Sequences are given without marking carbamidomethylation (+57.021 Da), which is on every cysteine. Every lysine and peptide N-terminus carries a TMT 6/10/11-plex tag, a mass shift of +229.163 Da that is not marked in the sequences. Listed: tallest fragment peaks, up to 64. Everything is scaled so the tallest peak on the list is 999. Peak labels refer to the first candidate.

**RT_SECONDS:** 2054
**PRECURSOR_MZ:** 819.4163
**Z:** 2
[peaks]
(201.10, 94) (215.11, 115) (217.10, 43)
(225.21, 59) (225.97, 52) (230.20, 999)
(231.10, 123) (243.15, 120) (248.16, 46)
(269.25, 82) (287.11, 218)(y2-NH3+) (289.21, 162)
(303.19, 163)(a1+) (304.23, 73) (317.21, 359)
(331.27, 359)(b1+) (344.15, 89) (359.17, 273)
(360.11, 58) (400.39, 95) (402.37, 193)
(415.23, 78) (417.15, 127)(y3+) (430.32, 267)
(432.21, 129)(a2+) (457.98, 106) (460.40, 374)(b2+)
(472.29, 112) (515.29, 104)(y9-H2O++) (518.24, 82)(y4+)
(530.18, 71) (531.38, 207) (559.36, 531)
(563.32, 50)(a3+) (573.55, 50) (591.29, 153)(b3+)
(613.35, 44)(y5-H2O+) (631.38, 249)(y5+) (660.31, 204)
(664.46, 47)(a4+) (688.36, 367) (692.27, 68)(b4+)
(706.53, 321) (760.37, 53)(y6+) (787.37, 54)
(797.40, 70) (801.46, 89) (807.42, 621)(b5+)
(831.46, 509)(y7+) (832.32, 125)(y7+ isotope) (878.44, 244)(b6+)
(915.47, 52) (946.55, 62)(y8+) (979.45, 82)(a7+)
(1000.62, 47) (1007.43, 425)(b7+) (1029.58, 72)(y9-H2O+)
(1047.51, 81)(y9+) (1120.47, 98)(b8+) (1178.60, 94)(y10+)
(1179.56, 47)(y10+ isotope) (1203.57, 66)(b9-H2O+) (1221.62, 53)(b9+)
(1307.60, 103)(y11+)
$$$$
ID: TEMTDAELTIER
ID confidence: 0.99
Calculated mass: 1636.8181 Da
Share of listed intensity explained: 46%
Species: Mus musculus
Measured neutral mass: 1636.818 Da
Stretches of unproven order: I10-R12

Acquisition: Species of origin: Mus musculus. Mice were treated with chemotherapy (doxorubicin, cyclophosphamide and paclitaxel) to relate intestinal inflammation, gut microbiome changes and cognitive changes. Proteins were quantified in one TMT multiplex combining treated and control samples, split into basic-pH super-fractions. Digestion of the proteins employed trypsin. The mass spectrometer was Orbitrap Eclipse. Fragment tolerance: 0.5 m/z.